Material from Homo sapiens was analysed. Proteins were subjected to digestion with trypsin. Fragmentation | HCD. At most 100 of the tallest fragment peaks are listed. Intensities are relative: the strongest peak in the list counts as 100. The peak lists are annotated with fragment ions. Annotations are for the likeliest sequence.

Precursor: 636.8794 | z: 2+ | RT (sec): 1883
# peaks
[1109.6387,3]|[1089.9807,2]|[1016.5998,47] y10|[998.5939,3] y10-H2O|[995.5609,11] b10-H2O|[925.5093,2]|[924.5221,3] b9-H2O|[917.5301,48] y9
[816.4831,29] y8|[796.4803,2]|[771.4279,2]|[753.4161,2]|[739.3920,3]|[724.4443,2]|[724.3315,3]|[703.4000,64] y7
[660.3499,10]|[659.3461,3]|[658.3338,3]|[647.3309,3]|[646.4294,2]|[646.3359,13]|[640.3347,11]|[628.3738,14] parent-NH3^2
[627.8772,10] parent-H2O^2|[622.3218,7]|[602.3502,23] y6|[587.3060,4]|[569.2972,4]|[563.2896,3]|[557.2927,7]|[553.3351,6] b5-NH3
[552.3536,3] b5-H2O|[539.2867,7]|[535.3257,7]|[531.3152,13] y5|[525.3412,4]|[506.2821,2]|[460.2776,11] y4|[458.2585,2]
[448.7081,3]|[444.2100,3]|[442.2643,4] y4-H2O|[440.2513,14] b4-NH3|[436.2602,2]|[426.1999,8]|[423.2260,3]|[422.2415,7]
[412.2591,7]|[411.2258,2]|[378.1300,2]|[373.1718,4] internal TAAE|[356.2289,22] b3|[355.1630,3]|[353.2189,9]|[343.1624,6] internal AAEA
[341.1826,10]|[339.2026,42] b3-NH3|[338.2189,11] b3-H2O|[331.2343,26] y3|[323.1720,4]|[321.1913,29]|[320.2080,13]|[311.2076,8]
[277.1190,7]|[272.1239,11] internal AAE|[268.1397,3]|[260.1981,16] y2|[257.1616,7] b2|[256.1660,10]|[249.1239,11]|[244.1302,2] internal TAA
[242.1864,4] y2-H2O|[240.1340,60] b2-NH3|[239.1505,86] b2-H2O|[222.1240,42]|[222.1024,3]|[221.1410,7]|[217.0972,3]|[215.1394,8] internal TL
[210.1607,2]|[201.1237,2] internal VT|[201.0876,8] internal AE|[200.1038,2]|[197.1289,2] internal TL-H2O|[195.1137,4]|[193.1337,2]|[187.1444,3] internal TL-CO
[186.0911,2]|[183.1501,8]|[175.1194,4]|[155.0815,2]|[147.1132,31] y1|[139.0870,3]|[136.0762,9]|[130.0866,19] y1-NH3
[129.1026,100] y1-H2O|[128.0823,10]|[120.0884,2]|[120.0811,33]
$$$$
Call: QKVTLTAAEALK
Estimated probability: 0.99
Lower-ranked matches: none close
PTMs: none | Molecular formula: C56H101N15O18 | Theoretical neutral mass: 1271.7449 Da | Cleavages seen: 10 of 11 | Measured neutral mass: 1271.744 Da | Order not shown by the fragments: Q1-K2